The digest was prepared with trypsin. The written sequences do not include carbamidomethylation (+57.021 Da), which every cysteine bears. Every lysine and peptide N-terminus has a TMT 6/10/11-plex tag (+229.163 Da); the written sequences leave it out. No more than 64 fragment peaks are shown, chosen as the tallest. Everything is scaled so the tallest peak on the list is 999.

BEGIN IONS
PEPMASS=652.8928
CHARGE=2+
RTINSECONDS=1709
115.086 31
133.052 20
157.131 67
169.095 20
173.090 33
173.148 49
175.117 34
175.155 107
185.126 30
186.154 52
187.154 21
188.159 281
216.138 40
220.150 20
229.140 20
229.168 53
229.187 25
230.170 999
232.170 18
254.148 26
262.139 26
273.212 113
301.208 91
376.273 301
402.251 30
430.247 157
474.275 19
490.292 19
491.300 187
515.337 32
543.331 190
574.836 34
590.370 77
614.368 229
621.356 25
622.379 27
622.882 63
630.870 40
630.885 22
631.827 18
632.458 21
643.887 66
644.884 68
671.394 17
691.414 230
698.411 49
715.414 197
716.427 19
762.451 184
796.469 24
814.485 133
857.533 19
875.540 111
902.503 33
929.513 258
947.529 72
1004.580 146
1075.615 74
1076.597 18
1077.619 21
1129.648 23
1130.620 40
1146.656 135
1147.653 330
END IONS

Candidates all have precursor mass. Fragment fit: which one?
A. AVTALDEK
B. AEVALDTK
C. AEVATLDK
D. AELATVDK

Result: D, AELATVDK. The number of matched b and y ions is 4 for A, 6 for B, 8 for C and 14 for D.

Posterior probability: 0.99
Peak assignments:
m/z 230.170: whole tag
m/z 376.273: y1
m/z 929.513: b7
m/z 691.414: y4
m/z 614.368: b4
m/z 715.414: b5
m/z 543.331: b3
m/z 491.300: y2
m/z 762.451: y5
m/z 430.247: b2
m/z 1004.580: y7
m/z 814.485: b6
m/z 273.212: a1
m/z 875.540: y6
m/z 301.208: b1
m/z 590.370: y3
m/z 643.887: parent-18^2
m/z 173.090: int(AT)
m/z 515.337: a3
m/z 402.251: a2
m/z 185.126: int(LA)
m/z 796.469: b6-18
m/z 857.533: y6-18
m/z 474.275: y2-17